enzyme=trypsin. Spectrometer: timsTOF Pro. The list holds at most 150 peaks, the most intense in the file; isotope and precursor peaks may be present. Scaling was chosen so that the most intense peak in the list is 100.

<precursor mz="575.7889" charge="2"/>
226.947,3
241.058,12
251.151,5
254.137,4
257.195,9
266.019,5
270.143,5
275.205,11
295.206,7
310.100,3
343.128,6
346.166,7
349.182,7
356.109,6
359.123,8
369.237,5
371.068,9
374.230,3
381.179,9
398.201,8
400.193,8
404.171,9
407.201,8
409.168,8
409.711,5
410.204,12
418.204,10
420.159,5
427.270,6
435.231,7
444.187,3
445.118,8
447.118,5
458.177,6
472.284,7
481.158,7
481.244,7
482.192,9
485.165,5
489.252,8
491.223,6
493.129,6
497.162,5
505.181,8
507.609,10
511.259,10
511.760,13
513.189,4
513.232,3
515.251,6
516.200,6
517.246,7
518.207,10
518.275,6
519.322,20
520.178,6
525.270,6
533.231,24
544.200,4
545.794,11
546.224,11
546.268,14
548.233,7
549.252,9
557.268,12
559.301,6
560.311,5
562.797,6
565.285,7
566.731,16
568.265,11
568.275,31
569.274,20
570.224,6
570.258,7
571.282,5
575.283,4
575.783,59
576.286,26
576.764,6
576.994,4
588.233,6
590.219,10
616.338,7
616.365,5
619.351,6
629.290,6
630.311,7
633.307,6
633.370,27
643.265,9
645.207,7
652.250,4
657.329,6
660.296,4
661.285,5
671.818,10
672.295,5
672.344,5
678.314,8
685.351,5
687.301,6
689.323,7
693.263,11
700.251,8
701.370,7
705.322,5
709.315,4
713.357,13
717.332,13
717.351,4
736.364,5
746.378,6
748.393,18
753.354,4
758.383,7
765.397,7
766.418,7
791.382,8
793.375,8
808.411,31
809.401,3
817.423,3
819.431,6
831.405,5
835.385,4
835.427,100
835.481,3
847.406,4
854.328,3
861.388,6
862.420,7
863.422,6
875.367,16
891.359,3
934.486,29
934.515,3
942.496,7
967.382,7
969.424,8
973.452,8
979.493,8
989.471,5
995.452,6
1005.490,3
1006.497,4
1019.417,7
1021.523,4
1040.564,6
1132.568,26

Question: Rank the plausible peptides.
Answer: ESVSDNPFKK (0.99)

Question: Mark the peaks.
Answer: y2-H2O at 257.195, y2 at 275.205, y9++ at 511.259, b5 at 518.207, y4 at 519.322, precursor++ at 575.783, precursor++ 13C at 576.286, y5-NH3 at 616.338, y5 at 633.370, y6 at 748.393, y7-H2O at 817.423, y7 at 835.427, y8 at 934.486, y9 at 1021.523

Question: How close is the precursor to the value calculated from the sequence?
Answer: The m/z calculates to 575.7906, so the error is -2.9 ppm.